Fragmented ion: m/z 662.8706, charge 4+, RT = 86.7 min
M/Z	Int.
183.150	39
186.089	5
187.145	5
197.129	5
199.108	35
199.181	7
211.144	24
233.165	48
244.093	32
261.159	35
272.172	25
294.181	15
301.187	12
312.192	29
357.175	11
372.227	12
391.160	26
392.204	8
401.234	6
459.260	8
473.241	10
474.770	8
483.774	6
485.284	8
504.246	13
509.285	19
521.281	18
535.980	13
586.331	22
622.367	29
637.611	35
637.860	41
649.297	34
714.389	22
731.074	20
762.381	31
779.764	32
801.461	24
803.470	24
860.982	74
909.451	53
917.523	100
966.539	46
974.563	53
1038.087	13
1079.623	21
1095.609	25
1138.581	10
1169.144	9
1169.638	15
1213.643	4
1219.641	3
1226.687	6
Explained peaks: y3 = 301.187, y4 = 372.227, y5 = 509.285, y6 = 622.367, y14^2 = 803.470, y14^3 = 535.980, y15^2 = 860.982, y16^2 = 917.523, y18^2 = 1038.087, y19^2 = 1095.609, y20^2 = 1169.144, y20^3 = 779.764, y22^4 = 637.611, b2 = 199.108, b3 = 312.192, b4 = 459.260, b3-H2O = 294.181, internal DQI = 357.175, internal FDQ = 391.160, internal MLR = 401.234, internal PLFD = 473.241, internal LFDQ = 504.246, y22^4 13C = 637.860, y20^2 13C = 1169.638
Peptide call: TPLFDQIIDMLRVEQVKIHAGPK (99%)
Mods: none; Matched intensity: 49%; Bond coverage: 12 of 22; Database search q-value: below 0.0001; Neutral mass: 2647.453 Da

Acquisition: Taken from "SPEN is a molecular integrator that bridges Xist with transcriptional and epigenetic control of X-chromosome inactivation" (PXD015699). This sample is of Mus musculus origin. Sample conditions: material: nuclear extract; extract: GFP-trap immunoprecipitate. Digestion: trypsin. Instrument and fragmentation method: Q Exactive HF-X, HCD.